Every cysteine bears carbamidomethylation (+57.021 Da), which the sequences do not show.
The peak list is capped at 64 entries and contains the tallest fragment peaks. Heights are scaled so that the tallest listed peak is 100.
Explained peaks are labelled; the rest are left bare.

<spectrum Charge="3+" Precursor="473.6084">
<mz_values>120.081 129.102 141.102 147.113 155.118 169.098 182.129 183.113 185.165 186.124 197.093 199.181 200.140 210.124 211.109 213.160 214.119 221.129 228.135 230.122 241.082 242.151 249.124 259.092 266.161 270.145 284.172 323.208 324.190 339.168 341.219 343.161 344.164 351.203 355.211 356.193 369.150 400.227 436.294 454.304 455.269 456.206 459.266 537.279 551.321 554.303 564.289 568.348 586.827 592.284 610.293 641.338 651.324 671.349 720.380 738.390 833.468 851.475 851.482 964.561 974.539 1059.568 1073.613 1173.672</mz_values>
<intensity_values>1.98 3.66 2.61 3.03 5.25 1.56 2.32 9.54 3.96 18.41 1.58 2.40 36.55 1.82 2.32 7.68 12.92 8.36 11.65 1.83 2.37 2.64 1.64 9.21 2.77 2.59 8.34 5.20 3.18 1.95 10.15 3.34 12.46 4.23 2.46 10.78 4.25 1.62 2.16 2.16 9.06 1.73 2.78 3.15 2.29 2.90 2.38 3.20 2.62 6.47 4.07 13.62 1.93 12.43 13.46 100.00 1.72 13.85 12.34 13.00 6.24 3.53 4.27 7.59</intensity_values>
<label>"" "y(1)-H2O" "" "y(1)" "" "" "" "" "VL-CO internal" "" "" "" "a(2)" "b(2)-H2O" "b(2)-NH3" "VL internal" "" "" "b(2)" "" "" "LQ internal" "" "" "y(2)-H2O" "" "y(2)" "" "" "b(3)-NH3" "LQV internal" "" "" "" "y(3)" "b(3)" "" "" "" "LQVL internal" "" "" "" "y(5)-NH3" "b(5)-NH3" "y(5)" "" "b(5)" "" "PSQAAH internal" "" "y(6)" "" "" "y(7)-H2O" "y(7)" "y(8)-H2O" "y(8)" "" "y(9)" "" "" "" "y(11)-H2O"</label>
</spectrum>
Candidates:
1. NLQVLLPSQAAHK (confident)
Elemental formula: C63H107N19O18
Calculated mass: 1417.8041 Da
Precursor mass error: -0.5 ppm
Bonds covered: 10 of 12

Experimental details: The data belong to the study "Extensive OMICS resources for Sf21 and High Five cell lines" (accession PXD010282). The study covers Spodoptera frugiperda and Trichoplusia ni. The sample: strain: High Five; material: cells; extract: tryptic peptides, high pH reversed-phase prefractionated; method: MaxQuant Andromeda peak list, HCD FTMS. The proteins had been digested by trypsin. These are deconvoluted peaks, so an ion of higher charge, the precursor included, can appear at its 1+ m/z.